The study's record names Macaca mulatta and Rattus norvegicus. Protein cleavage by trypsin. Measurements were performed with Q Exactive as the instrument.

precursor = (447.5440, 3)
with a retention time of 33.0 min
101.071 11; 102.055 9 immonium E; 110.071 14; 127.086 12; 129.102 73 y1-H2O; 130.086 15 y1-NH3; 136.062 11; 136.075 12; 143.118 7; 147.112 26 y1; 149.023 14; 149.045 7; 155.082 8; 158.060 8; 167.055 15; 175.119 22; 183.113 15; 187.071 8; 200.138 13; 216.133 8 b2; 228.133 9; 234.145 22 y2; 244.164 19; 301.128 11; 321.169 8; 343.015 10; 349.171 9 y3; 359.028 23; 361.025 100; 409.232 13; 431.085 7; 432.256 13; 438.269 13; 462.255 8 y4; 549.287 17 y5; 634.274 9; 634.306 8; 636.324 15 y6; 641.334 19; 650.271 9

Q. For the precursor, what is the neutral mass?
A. Multiplying (m/z − 1.00728) by 3 gives a neutral mass of 1339.610 Da.

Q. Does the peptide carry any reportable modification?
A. Nope.

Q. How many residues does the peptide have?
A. It contains 13 residues.

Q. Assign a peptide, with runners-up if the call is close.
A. SKSESDASSLDSK, 0.99

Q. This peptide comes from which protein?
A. Ankyrin 2 (ANK2, F7H4E8, Macaca mulatta), residues 3384 to 3396 (shared; other genes: 1).

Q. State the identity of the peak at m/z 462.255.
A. Peak at m/z 462.255, assigned y4: the last 4 residues (LDSK), charge 1+.

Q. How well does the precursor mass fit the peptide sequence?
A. With a calculated m/z of 447.5440, the error comes to -0.1 ppm.